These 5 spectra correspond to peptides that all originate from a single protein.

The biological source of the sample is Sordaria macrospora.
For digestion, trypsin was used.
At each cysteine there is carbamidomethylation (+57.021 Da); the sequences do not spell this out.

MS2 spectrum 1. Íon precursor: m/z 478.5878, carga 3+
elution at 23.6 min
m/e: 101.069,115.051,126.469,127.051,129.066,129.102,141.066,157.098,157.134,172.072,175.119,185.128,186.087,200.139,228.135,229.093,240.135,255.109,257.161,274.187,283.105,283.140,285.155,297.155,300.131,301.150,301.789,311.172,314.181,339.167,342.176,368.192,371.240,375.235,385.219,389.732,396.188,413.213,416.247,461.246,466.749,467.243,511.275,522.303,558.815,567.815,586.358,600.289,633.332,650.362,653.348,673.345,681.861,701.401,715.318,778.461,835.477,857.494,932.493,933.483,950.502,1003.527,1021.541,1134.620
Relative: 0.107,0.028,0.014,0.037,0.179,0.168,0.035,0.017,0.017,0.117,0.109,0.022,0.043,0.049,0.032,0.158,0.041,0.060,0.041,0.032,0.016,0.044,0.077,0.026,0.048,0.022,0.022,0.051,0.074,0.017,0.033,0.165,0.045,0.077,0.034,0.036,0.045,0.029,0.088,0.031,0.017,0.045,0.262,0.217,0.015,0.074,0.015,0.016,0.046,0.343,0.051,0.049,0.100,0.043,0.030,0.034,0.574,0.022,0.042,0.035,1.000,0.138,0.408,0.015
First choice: AGGNLAN(deam)GKQFTVR
Conf.: very high
Annotated peaks: 950.502 (y_8+), 835.477 (y_7+), 1021.541 (y_9+), 650.362 (y_5+), 511.275 (y_9++), 522.303 (y_4+), 129.066 (b_2+), 229.093 (internal GGN), 1003.527 (y_9-H2O+), 172.072 (internal GN), 175.119 (y_1+), 101.069 (a_2+), 681.861 (y_13++), 375.235 (y_3+), 285.155 (internal GNL), 314.181 (internal GKQ), 567.815 (y_10++), 653.348 (y_12++), 673.345 (y_13-NH3++), 200.139 (internal NL-CO), 300.131 (b_4+), 633.332 (y_5-NH3+), 396.188 (b_5-NH3+), 467.243 (y_8-NH3++), 186.087 (b_3+), 932.493 (y_8-H2O+), 257.161 (y_2-NH3+), 389.732 (y_6++), 933.483 (y_8-NH3+), 778.461 (y_6+), 385.219 (a_5+), 342.176 (internal GGNL), 274.187 (y_2+), 228.135 (internal NL), 413.213 (b_5+), 115.051 (internal GG), 301.150 (internal N(deam)GK), 185.128 (internal LA), 466.749 (y_8-H2O++), 157.134 (internal LA-CO), 283.105 (b_4-NH3+), 1134.620 (y_10+), 558.815 (y_10-H2O++)

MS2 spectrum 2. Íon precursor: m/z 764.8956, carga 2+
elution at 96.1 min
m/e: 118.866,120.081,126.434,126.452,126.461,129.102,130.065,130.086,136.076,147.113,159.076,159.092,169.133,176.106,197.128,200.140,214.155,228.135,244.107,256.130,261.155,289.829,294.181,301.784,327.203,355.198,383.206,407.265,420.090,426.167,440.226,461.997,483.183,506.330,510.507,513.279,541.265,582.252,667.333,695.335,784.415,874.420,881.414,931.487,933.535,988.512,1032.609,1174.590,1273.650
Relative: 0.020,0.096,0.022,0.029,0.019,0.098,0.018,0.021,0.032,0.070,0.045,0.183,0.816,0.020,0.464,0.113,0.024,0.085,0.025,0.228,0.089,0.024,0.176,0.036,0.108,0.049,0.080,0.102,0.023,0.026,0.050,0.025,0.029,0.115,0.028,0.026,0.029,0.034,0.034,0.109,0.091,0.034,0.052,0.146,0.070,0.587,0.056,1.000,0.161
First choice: SAPVWGFYDVLFK
Conf.: very high
Annotated peaks: 1174.590 (y_9+), 169.133 (internal PV-CO), 988.512 (y_8+), 197.128 (internal PV), 256.130 (b_3+), 159.092 (imm(W)), 294.181 (y_2+), 1273.650 (y_10+), 931.487 (y_7+), 506.330 (y_4+), 327.203 (a_4+), 407.265 (y_3+), 129.102 (y_1-H2O+), 120.081 (imm(F)), 784.415 (y_6+), 228.135 (a_3+), 383.206 (internal PVW), 147.113 (y_1+), 440.226 (internal PVWG), 355.198 (b_4+), 159.076 (b_2+), 136.076 (imm(Y)), 483.183 (internal GFYD), 426.167 (internal FYD), 244.107 (internal WG), 130.086 (y_1-NH3+)

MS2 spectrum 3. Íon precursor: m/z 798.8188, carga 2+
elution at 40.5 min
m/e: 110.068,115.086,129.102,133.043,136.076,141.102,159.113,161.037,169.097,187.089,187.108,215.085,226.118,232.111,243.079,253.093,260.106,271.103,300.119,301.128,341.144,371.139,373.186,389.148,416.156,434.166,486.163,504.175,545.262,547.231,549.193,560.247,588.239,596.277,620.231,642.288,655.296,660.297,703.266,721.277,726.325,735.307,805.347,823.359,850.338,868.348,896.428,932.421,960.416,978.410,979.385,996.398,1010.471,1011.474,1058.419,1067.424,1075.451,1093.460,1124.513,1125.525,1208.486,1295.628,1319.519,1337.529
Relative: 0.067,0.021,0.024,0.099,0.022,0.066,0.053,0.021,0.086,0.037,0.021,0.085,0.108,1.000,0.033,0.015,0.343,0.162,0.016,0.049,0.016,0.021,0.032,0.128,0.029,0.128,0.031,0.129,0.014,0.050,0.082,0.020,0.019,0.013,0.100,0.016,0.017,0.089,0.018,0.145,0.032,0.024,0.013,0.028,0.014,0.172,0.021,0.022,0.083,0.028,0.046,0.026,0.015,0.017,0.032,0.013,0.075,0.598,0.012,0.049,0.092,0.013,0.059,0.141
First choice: CVEDPQFTADYHD
Conf.: very high
Annotated peaks: 232.111 (a_2+), 1093.460 (y_9+), 260.106 (b_2+), 868.348 (y_7+), 271.103 (y_2+), 721.277 (y_6+), 1337.529 (y_11+), 504.175 (b_4+), 434.166 (y_3+), 389.148 (b_3+), 226.118 (internal PQ), 620.231 (y_5+), 133.043 (a_1+), 1208.486 (y_10+), 660.297 (internal PQFTAD), 549.193 (y_4+), 1075.451 (y_9-H2O+), 1319.519 (y_11-H2O+), 547.231 (y_9++), 301.128 (internal YH), 979.385 (y_8-NH3+), 373.186 (internal PQF), 486.163 (b_4-H2O+), 416.156 (y_3-H2O+), 996.398 (y_8+), 136.076 (imm(Y)), 371.139 (b_3-H2O+), 703.266 (y_6-H2O+), 341.144 (internal DPQ), 253.093 (y_2-H2O+), 850.338 (y_7-H2O+)

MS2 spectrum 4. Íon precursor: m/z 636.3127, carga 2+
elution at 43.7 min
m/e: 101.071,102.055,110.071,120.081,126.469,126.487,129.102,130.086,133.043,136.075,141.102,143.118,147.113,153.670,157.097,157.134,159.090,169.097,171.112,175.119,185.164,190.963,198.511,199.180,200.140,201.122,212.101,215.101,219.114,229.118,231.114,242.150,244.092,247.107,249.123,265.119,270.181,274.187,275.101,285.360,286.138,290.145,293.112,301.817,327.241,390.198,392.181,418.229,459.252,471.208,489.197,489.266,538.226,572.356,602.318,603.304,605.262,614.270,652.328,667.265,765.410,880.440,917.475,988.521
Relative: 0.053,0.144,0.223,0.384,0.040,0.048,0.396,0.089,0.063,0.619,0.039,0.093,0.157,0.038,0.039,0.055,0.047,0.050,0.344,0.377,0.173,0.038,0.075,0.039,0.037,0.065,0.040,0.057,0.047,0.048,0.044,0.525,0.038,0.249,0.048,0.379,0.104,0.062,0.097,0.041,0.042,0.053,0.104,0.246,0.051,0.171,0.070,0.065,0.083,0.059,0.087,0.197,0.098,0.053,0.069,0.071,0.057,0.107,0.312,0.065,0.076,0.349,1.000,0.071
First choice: EYVDLYVNEK
Conf.: very high
Annotated peaks: 136.075 (imm(Y)), 129.102 (y_1-H2O+), 265.119 (a_2+), 880.440 (y_7+), 652.328 (y_5+), 489.266 (y_4+), 390.198 (y_3+), 147.113 (y_1+), 102.055 (a_1+), 293.112 (b_2+), 275.101 (b_2-H2O+), 130.086 (y_1-NH3+), 489.197 (b_4-H2O+), 765.410 (y_6+), 392.181 (b_3+)

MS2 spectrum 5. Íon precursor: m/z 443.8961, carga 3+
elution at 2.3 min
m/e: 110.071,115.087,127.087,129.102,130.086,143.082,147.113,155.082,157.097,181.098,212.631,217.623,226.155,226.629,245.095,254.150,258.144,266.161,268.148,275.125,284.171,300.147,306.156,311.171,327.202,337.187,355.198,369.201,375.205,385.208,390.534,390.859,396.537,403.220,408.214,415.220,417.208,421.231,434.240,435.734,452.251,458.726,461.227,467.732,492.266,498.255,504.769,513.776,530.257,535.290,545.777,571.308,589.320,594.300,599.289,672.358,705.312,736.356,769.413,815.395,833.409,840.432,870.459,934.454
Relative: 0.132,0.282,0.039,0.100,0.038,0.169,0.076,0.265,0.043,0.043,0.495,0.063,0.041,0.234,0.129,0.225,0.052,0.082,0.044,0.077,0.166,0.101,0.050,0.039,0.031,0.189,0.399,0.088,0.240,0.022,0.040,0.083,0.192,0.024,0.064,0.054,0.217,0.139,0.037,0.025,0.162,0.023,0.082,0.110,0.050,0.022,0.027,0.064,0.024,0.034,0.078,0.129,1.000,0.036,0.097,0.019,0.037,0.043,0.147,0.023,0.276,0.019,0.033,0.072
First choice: AAPGVTPM(ox)PAHHK
Conf.: very high
Annotated peaks: 589.320 (y_5+), 355.198 (internal PGVT), 115.087 (a_2+), 833.409 (y_7+), 254.150 (internal PGV), 417.208 (y_7++), 396.537 (y_11+++), 143.082 (b_2+), 284.171 (y_2+), 452.251 (internal PGVTP), 769.413 (y_7-CH4SO+), 421.231 (y_3+), 110.071 (imm(H)), 467.732 (y_8++), 129.102 (y_1-H2O+), 599.289 (internal PGVTPM(ox)), 266.161 (y_2-H2O+), 545.777 (y_10++), 147.113 (y_1+), 934.454 (y_8+), 513.776 (y_10-CH4SO++), 258.144 (internal GVT), 306.156 (internal PAH), 492.266 (y_4+), 736.356 (y_6+), 130.086 (y_1-NH3+), 594.300 (y_11++), 870.459 (y_8-CH4SO+), 435.734 (y_8-CH4SO++), 403.220 (y_3-H2O+), 458.726 (y_8-H2O++), 385.208 (y_7-CH4SO++), 672.358 (y_6-CH4SO+)

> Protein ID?
2-methylcitrate dehydratase (SMACR_01359, A0A8S8ZW27).

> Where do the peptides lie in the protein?
AAPGVTPMPAHHK (67-79), AGGNLANGKQFTVR (202-215), SAPVWGFYDVLFK (324-336), CVEDPQFTADYHD (461-473), EYVDLYVNEK (552-561).

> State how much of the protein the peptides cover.
Residues covered: 63; residues in the protein: 566; coverage: 11%.